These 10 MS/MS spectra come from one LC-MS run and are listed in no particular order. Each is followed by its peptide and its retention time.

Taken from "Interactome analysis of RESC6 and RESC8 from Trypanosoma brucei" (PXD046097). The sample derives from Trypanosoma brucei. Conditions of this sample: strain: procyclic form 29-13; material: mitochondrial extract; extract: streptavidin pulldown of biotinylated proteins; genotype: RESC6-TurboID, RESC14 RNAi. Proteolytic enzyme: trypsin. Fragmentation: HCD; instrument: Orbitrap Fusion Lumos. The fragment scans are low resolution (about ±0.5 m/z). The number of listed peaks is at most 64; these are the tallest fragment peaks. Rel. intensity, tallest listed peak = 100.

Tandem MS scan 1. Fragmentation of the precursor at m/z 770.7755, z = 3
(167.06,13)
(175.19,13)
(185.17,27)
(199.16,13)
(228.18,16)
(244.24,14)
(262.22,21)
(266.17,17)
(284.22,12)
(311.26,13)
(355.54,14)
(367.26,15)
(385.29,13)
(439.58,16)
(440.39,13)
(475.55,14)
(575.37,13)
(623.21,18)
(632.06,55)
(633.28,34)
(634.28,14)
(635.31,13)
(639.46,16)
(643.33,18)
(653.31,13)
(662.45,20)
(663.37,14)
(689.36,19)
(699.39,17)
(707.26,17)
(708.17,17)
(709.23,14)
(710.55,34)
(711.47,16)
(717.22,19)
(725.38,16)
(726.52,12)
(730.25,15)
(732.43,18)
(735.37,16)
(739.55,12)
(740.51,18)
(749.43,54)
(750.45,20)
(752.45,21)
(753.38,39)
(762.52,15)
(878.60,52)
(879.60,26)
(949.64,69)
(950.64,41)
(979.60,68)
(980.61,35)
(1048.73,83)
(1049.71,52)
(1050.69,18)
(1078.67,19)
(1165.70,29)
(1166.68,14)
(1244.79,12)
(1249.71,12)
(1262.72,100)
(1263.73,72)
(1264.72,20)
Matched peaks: 175.19 is y1, 262.22 is y2, 575.37 is y5, 662.45 is y6, 749.43 is y7, 979.60 is y9, 1078.67 is y10, 1165.70 is y11, 1262.72 is y12, 632.06 is y12^2, 752.45 is y15^2, 639.46 is b6, 710.55 is b7, 949.64 is b10, 475.55 is b10^2, 1048.73 is b11, 244.24 is y2-18, 732.43 is y7-17, 717.22 is b15^2 or y14^2, 878.60 is b9 or y8, 711.47 is b7 isotope, 750.45 is y7 isotope, 950.64 is b10 isotope, 980.61 is y9 isotope, 1049.71 is b11 isotope, 1166.68 is y11 isotope, 1263.73 is y12 isotope
Shortlist:
#1 KGVLLQAPAAVPSVTESSSLISR 99%
RT (min): 52.9

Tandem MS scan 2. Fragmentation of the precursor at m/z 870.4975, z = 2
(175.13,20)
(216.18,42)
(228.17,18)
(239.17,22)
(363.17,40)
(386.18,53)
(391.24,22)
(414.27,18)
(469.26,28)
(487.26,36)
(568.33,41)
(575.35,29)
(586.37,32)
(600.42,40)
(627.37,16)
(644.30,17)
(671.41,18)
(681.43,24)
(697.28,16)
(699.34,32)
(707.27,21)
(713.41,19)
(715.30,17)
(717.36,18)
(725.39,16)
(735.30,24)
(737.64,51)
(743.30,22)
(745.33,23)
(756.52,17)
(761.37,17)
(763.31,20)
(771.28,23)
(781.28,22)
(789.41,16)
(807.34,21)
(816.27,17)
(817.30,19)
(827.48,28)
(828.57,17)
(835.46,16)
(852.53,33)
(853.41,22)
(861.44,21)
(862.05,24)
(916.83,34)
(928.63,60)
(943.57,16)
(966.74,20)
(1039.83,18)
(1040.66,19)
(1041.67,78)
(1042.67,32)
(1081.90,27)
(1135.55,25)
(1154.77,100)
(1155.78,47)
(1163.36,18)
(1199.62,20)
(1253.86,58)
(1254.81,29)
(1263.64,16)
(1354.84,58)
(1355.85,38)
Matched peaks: 175.13 is y1, 600.42 is y5, 713.41 is y6, 827.48 is y7, 414.27 is y7^2, 928.63 is y8, 1041.67 is y9, 1154.77 is y10, 1253.86 is y11, 627.37 is y11^2, 1354.84 is y12, 386.18 is b3, 487.26 is b4, 586.37 is b5, 699.34 is b6, 469.26 is b4-18, 568.33 is b5-18, 681.43 is b6-18, 671.41 is a6, 861.44 is p-18^2, 828.57 is y7 isotope, 1042.67 is y9 isotope, 1155.78 is y10 isotope, 1254.81 is y11 isotope, 1355.85 is y12 isotope
Shortlist:
#1 TFHTVIITNIPQISR 99%
RT (min): 52.0

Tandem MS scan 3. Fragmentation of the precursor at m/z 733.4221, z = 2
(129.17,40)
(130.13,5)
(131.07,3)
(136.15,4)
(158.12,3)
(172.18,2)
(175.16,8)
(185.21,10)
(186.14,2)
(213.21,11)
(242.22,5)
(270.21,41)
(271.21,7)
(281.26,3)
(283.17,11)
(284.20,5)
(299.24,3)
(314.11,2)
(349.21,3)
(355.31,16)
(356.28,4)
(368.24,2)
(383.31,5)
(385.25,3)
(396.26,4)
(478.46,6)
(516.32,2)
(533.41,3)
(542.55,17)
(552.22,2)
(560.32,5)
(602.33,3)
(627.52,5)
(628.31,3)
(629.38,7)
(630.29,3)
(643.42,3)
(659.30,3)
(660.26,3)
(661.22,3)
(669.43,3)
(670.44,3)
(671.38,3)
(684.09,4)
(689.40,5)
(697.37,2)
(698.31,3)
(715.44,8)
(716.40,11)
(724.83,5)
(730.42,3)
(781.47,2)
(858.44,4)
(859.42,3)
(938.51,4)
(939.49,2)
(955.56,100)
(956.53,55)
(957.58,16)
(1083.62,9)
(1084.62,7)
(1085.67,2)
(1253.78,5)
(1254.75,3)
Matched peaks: 175.16 is y1, 643.42 is y5, 730.42 is y6, 858.44 is y8, 955.56 is y9, 478.46 is y9^2, 1083.62 is y10, 542.55 is y10^2, 1253.78 is y12, 627.52 is y12^2, 684.09 is y13^2, 213.21 is b2, 270.21 is b3, 383.31 is b4, 158.12 is y1-17, 938.51 is y9-17, 185.21 is a2, 242.22 is a3, 355.31 is a4, 859.42 is y8 isotope, 939.49 is y9-17 isotope, 956.53 is y9 isotope, 1084.62 is y10 isotope, 1254.75 is y12 isotope
Shortlist:
#1 VLGLKPGASTHMVR 99%
RT (min): 32.5

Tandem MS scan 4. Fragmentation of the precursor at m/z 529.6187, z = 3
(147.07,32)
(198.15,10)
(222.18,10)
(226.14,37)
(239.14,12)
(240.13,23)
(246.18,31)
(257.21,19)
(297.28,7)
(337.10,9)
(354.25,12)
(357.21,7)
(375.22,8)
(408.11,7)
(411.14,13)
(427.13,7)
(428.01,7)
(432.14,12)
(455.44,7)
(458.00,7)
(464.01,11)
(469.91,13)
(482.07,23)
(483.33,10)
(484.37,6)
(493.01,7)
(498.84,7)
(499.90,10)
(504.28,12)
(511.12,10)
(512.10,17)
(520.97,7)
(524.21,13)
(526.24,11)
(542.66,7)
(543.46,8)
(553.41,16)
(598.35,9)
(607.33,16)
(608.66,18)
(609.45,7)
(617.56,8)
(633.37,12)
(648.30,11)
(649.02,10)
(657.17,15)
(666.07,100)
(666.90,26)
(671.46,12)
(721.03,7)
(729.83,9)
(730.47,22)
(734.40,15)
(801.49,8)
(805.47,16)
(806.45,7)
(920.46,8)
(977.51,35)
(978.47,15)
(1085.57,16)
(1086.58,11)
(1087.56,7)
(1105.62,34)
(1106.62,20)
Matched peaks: 147.07 is y1, 246.18 is y2, 375.22 is y3, 504.28 is y4, 633.37 is y5, 734.40 is y6, 805.47 is y7, 920.46 is y8, 977.51 is y9, 1105.62 is y10, 553.41 is y10^2, 617.56 is y11^2, 666.07 is y12^2, 729.83 is y13^2, 257.21 is b2, 354.25 is b3, 427.13 is b8^2, 671.46 is b12^2, 357.21 is y3-18, 239.14 is b2-18, 806.45 is y7 isotope, 978.47 is y9 isotope, 1106.62 is y10 isotope
Shortlist:
#1 KKPQKGDATEEEVK 99%
RT (min): 17.2

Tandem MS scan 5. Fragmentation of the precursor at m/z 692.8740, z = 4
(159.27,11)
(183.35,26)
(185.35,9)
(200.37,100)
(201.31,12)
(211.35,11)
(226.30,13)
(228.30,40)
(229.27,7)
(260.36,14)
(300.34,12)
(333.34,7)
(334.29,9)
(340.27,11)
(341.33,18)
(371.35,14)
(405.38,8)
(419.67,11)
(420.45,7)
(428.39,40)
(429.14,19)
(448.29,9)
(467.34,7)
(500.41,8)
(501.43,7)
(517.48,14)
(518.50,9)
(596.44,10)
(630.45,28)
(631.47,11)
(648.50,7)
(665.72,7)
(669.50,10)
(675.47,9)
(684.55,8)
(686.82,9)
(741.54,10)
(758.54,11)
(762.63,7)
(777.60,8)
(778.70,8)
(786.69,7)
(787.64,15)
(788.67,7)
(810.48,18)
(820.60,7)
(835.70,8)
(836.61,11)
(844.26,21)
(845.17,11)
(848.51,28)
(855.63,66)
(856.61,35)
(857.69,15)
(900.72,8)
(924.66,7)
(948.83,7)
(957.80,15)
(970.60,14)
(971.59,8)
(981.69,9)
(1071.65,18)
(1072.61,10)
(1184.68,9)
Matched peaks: 260.36 is y2, 517.48 is y4, 630.45 is y5, 758.54 is y6, 855.63 is y7, 428.39 is y7^2, 970.60 is y8, 1071.65 is y9, 1184.68 is y10, 762.63 is y13^2, 675.47 is y17^3, 786.69 is y20^3, 810.48 is y21^3, 228.30 is b2, 341.33 is b3, 957.80 is b17^2, 371.35 is y3-18, 500.41 is y4-17, 741.54 is y6-17, 200.37 is a2, 631.47 is y5 isotope, 856.61 is y7 isotope, 1072.61 is y9 isotope
Shortlist:
#1 NLIADFAKDEKPLELTDPQLQELK 99%
RT (min): 62.7

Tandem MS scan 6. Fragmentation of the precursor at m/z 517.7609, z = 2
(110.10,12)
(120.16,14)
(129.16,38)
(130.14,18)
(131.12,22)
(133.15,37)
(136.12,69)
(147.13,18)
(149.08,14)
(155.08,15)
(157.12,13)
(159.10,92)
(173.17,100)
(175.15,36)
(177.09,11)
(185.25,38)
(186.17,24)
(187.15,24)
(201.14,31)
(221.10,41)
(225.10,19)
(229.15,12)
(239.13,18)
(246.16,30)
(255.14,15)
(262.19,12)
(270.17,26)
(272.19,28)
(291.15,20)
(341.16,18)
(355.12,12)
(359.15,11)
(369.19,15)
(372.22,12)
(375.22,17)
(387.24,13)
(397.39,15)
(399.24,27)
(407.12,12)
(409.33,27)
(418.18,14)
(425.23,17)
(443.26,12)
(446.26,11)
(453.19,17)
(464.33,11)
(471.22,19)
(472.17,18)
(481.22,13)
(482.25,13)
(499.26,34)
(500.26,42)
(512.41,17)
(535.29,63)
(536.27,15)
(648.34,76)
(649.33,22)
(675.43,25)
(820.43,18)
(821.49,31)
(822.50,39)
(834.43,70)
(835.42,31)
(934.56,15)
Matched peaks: 175.15 is y1, 246.16 is y2, 375.22 is y3, 535.29 is y4, 648.34 is y5, 834.43 is y6, 201.14 is b2, 387.24 is b3, 500.26 is b4, 157.12 is y1-18, 229.15 is y2-17, 369.19 is b3-18, 482.25 is b4-18, 173.17 is a2, 359.15 is a3, 159.10 is Imm-W, 536.27 is y4 isotope, 649.33 is y5 isotope, 835.42 is y6 isotope
Shortlist:
#1 SLWLC[+57.0215]EAR 99%
RT (min): 47.9

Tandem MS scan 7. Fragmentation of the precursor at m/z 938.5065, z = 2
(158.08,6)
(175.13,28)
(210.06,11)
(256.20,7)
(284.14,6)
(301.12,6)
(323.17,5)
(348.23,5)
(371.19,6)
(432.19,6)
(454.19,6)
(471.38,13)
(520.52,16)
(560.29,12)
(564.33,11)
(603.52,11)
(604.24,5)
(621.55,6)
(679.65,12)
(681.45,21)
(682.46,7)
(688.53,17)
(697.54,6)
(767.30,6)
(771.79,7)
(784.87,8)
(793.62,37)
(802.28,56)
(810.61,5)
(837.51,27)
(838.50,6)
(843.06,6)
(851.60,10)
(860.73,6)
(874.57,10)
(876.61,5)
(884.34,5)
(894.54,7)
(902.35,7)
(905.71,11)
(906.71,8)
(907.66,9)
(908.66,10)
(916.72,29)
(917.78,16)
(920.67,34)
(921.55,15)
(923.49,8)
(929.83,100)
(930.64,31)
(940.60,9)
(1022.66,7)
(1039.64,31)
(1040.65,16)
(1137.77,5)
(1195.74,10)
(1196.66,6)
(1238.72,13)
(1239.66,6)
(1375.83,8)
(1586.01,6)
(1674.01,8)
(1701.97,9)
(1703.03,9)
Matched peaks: 471.38 is y5, 681.45 is y7, 1039.64 is y10, 802.28 is y15^2, 371.19 is b4, 621.55 is b6, 1195.74 is b11, 454.19 is y5-17, 1022.66 is y10-17, 1137.77 is y11-17, 1238.72 is y12-17, 1375.83 is y13-17, 1586.01 is y15-17, 256.20 is b3-18, 1674.01 is a17, 175.13 is b2 or y1, 520.52 is y10^2 or b10^2, 837.51 is y8 or b8, 851.60 is y16^2 or b17^2, 1701.97 is y16 or b17, 929.83 is p-18^2, 682.46 is y7 isotope, 1040.65 is y10 isotope, 1196.66 is b11 isotope, 1239.66 is y12-17 isotope
Shortlist:
#1 SSVPLHTDTTRPLPGAAR 99%
RT (min): 30.8

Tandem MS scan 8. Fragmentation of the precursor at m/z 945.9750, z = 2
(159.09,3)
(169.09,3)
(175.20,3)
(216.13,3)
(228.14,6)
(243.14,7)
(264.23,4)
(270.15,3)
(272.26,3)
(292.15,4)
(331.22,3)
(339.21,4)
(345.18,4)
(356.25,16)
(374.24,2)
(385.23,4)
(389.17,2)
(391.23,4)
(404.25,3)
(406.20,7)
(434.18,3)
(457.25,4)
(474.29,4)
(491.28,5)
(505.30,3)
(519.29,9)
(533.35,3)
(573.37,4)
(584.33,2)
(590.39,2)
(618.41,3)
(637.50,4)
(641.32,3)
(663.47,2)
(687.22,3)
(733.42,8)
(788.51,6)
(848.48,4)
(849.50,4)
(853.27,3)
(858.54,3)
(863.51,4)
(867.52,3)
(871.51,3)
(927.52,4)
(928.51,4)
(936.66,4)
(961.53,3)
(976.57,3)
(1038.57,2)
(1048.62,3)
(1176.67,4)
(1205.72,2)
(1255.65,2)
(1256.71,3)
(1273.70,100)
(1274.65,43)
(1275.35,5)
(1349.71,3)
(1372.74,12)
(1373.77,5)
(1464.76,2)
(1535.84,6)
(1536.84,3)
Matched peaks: 175.20 is y1, 533.35 is y4, 733.42 is y6, 848.48 is y7, 961.53 is y8, 1176.67 is y10, 1273.70 is y11, 637.50 is y11^2, 1372.74 is y12, 1535.84 is y13, 228.14 is b2, 356.25 is b3, 519.29 is b4, 618.41 is b5, 1255.65 is y11-18, 1256.71 is y11-17, 339.21 is b3-17, 491.28 is a4, 590.39 is a5, 1274.65 is y11 isotope, 1373.77 is y12 isotope, 1536.84 is y13 isotope
Shortlist:
#1 LNQYVPSQLDAEQVMR 99%
RT (min): 49.9

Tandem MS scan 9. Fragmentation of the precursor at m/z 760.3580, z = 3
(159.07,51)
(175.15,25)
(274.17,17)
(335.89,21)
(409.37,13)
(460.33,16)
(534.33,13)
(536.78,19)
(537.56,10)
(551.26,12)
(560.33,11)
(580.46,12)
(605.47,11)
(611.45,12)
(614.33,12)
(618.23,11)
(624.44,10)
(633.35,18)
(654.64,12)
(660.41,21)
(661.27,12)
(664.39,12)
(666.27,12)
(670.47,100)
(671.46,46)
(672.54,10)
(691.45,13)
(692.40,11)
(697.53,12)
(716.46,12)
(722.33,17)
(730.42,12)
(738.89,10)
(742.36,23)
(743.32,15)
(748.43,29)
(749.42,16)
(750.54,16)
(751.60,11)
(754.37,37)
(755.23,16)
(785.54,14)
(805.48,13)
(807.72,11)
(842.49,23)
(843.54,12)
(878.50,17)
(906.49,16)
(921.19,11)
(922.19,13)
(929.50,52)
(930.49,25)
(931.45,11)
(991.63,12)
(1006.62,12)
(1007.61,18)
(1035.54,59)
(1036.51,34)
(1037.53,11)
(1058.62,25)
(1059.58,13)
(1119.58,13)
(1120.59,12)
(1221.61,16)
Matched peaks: 175.15 is y1, 274.17 is y2, 460.33 is y4, 670.47 is y6, 335.89 is y6^2, 785.54 is y7, 842.49 is y8, 929.50 is y9, 534.33 is b4, 633.35 is b5, 748.43 is b6, 805.48 is b7, 906.49 is b8, 1035.54 is b9, 1221.61 is b10, 611.45 is b10^2, 730.42 is b6-18, 738.89 is b13-18^2, 878.50 is a8, 1058.62 is y10 or y19^2, 754.37 is p-18^3, 159.07 is Imm-W, 671.46 is y6 isotope, 749.42 is b6 isotope, 843.54 is y8 isotope, 930.49 is y9 isotope, 1036.51 is b9 isotope
Shortlist:
#1 YRDVVDGTEWESGDPLGEVR 99%
RT (min): 50.5

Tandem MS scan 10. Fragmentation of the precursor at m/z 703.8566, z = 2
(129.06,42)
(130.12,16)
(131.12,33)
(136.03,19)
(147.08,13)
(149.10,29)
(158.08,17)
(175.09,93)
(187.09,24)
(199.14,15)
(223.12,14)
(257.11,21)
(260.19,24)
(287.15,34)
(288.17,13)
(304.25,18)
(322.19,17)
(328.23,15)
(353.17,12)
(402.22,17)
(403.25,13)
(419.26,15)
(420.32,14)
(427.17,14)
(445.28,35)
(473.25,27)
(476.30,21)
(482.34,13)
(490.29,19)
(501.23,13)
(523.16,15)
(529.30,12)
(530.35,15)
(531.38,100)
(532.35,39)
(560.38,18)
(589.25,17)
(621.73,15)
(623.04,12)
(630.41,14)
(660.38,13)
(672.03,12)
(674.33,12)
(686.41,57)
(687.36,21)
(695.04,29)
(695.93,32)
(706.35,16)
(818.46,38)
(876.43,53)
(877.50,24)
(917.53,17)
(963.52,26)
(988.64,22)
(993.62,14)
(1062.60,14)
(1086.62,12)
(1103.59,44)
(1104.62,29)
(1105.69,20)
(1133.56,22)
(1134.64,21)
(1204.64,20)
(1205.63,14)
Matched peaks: 175.09 is y1, 531.38 is y5, 818.46 is y8, 917.53 is y9, 988.64 is y10, 1103.59 is y11, 630.41 is y12^2, 304.25 is b2, 419.26 is b3, 490.29 is b4, 589.25 is b5, 876.43 is b8, 963.52 is b9, 1062.60 is b10, 1133.56 is b11, 328.23 is y3-17, 287.15 is b2-17, 402.22 is b3-17, 473.25 is b4-17, 1204.64 is a12, 686.41 is b6-18 or y7-17, 695.04 is p-18^2, 532.35 is y5 isotope, 877.50 is b8 isotope, 1104.62 is y11 isotope
Shortlist:
#1 FRDAVDGDSVAVR 99%
RT (min): 31.4